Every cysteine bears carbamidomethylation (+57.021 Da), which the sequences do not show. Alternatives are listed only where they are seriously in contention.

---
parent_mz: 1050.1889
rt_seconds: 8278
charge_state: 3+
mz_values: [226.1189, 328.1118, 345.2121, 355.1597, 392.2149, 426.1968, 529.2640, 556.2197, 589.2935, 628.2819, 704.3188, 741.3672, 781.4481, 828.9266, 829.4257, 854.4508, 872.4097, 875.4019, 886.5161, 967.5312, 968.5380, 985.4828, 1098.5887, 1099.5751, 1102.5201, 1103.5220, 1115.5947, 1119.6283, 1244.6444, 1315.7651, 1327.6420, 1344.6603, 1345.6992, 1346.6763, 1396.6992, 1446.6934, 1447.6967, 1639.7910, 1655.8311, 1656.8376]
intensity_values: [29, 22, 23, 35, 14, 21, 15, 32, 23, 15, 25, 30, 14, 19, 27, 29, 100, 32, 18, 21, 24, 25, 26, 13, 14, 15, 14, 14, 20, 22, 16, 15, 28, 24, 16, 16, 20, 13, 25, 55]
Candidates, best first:
* LGIPVVAMVDTNADPDDIDVIIPAN[Deamidated]DDAIR (60%)
Fragment ions:
y_5: 589.2935
y_6: 704.3188
y_8: 872.4097
y_9: 985.4828
y_10: 1098.5887
y_15: 1655.8311
b_14: 1396.6992
internal DPD: 328.1118

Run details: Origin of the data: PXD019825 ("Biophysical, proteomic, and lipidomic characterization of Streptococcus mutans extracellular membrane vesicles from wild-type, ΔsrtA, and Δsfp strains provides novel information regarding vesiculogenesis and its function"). The material is from Streptococcus mutans serotype C. Streptococcus mutans wild type and deletion mutants of sortase A and the 4'-phosphopantetheinyl transferase Sfp were compared. These runs are the proteomes of cytoplasmic membrane preparations from each strain. The design tests how the gene deletions change the membrane proteome. Recorded for this sample: material: cytoplasmic membrane; medium: Terleckyj defined medium; genotype: srtA deletion. Cleavage enzyme: trypsin. The mass spectrometer used for acquisition was Q Exactive HF.